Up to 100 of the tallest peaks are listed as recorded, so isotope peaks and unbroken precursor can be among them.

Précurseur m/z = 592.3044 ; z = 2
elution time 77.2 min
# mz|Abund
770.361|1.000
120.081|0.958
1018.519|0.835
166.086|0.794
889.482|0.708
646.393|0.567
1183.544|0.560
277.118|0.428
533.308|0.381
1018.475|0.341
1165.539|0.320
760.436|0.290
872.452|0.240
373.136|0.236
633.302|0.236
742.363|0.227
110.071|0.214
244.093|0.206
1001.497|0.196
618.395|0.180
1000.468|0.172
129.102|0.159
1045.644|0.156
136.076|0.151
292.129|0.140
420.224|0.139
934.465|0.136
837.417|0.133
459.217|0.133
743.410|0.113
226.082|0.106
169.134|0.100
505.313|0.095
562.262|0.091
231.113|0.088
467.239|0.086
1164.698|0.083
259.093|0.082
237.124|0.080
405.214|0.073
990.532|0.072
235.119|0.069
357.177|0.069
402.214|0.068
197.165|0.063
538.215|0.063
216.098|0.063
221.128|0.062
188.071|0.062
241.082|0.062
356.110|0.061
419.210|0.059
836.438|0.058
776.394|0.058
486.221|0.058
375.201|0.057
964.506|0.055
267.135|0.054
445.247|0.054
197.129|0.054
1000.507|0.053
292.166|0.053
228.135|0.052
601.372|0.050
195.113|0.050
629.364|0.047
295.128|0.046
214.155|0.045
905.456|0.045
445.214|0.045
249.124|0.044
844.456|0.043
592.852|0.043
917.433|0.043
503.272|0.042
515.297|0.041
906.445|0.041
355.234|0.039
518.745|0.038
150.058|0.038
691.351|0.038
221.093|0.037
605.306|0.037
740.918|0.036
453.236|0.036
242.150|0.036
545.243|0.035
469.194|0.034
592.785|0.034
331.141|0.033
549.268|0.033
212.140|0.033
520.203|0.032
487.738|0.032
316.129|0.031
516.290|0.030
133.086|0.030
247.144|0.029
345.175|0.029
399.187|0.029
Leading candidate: KYQIINEEF - 99%
Modified residues: none | Elemental formula: C55H82N12O17 | Calculated mass: 1182.5921 Da | Matched intensity: 56% | Backbone bonds with an ion: 7 of 8 | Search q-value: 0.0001 | Organism: Homo sapiens
Annotated peaks: 120.081 (immonium F) | 1018.519 (b8) | 166.086 (y1) | 889.482 (b7) | 646.393 (b5) | 277.118 (y2-H2O) | 533.308 (b4) | 760.436 (b6) | 872.452 (b7-NH3) | 373.136 (int. NEE) | 244.093 (int. NE) | 1001.497 (b8-NH3) | 618.395 (a5) | 136.076 (immonium Y) | 292.129 (int. YQ) | 420.224 (b3) | 743.410 (b6-NH3) | 226.082 (int. NE-H2O) | 505.313 (a4) | 259.093 (int. EE) | 405.214 (int. YQI) | 990.532 (a8) | 357.177 (int. INE) | 402.214 (b3-H2O) | 538.215 (y4) | 216.098 (int. NE-CO) | 241.082 (int. EE-H2O) | 486.221 (int. INEE) | 445.247 (b7^2) | 1000.507 (b8-H2O) | 292.166 (b2) | 228.135 (int. IN) | 629.364 (b5-NH3) | 295.128 (y2) | 214.155 (int. QI-CO) | 515.297 (b4-H2O) | 355.234 (int. QII) | 242.150 (int. QI) | 520.203 (y4-H2O)

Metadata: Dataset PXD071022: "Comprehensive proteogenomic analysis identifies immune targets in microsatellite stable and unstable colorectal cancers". The sample was prepared from Homo sapiens. Conditions of this sample: material: primary tumor tissue (colon); clinical group: colorectal adenocarcinoma; extract: HLA class I peptides (W6/32 immunoprecipitation). Digestion enzyme: none used. Spectra from Orbitrap Ascend.